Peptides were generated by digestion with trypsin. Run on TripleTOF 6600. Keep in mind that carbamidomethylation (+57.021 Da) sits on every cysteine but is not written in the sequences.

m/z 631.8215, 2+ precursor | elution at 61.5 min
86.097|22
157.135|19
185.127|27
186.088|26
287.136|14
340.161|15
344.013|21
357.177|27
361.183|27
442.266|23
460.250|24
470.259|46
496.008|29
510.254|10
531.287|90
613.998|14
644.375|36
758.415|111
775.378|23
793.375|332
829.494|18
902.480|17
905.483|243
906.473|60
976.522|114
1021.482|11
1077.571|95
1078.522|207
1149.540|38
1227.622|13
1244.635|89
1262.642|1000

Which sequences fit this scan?
GQTAFNIAVGER, probability 90%

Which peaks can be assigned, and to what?
86.10 (imm L/I), 186.09 (b2+), 287.14 (b3+), 340.16 (b4-H2O+), 357.18 (internal AVGE), 361.18 (y3+), 460.25 (y4+), 531.29 (y5+), 644.38 (y6+), 758.42 (y7+), 902.48 (b9+), 905.48 (y8+), 976.52 (y9+), 1077.57 (y10+), 1262.64 (prec+)